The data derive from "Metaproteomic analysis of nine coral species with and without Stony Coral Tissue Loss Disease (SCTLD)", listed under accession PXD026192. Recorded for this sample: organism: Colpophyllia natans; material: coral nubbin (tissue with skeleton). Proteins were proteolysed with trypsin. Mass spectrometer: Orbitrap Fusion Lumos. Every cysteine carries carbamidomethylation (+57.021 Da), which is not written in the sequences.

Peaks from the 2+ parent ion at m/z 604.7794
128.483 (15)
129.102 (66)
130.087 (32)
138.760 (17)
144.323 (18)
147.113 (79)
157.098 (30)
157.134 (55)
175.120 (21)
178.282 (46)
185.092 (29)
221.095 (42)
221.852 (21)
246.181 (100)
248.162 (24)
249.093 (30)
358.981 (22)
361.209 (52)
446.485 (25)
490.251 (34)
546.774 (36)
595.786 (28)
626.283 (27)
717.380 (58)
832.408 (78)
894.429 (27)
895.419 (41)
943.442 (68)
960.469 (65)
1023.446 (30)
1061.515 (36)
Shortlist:
  M(+15.99)TQDNLEDVK: 0.99
Elemental formula: C48H81N13O21S; Calculated mass: 1207.5391 Da; Precursor mass error: +4.3 ppm; Share of listed intensity explained: 61%; Backbone bonds with an ion: 8 of 9; Precursor neutral mass: 1207.544 Da; Order taken from the database: N5-L6
Matched peaks:
128.483 (15) = ?
129.102 (66) = y(1)-H2O
130.087 (32) = y(1)-NH3
138.760 (17) = ?
144.323 (18) = ?
147.113 (79) = y(1)
157.098 (30) = ?
157.134 (55) = ?
175.120 (21) = ?
178.282 (46) = ?
185.092 (29) = b(2)-CH4SO
221.095 (42) = a(2)
221.852 (21) = ?
246.181 (100) = y(2)
248.162 (24) = ?
249.093 (30) = b(2)
358.981 (22) = ?
361.209 (52) = y(3)
446.485 (25) = ?
490.251 (34) = y(4)
546.774 (36) = ?
595.786 (28) = ?
626.283 (27) = ?
717.380 (58) = y(6)
832.408 (78) = y(7)
894.429 (27) = ?
895.419 (41) = ?
943.442 (68) = y(8)-NH3
960.469 (65) = y(8)
1023.446 (30) = ?
1061.515 (36) = y(9)